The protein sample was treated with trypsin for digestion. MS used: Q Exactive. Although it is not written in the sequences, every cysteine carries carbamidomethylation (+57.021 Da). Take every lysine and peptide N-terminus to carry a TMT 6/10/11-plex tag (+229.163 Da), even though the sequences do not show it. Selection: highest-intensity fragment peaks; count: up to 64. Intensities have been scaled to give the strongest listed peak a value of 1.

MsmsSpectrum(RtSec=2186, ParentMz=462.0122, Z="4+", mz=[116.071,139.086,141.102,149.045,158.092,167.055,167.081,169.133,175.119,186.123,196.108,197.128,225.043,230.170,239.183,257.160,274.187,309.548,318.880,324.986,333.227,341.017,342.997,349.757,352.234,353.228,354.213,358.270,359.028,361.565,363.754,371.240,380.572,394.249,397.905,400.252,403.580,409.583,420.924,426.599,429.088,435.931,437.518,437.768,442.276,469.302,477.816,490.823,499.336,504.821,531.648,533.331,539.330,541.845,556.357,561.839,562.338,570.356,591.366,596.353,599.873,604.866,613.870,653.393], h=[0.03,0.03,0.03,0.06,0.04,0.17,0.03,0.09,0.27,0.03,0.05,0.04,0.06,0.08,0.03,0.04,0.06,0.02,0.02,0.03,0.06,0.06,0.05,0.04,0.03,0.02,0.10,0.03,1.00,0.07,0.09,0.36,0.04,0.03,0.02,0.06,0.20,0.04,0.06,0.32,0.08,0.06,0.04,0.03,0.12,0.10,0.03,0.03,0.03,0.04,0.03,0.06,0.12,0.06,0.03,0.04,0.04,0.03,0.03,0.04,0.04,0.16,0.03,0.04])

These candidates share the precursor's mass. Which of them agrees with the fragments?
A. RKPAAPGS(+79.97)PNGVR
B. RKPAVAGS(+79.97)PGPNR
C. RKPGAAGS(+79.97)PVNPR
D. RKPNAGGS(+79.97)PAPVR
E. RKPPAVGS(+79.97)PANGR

D fits best. Compare the matched b and y ions: 2 for A, 1 for B, 1 for C, 12 for D and 1 for E.

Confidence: 0.99
Fragment matches: 175.119 = y1 +R | 274.187 = y2 +V | 371.240 = y3 +P | 186.123 = y3^2 | 442.276 = y4 +A | 539.330 = y5 +P | 477.816 = b4^2 | 318.880 = b4^3 | 541.845 = b6^2 +AG | 361.565 = b6^3 | 570.356 = b7^2 +G | 380.572 = b7^3 | 158.092 = y1-NH3 | 257.160 = y2-NH3 | 353.228 = y3-H2O | 354.213 = y3-NH3 | 363.754 = b2-NH3^2 | 469.302 = b4-NH3^2 | 504.821 = b5-NH3^2 | 533.331 = b6-NH3^2 | 561.839 = b7-NH3^2 | 604.866 = b8-H3PO4^2 | 653.393 = b9-H3PO4^2 | 437.518 = prec-H3PO4^4 | 230.170 = whole tag | 437.768 = prec-H3PO4^4+i | 562.338 = b7-NH3^2+i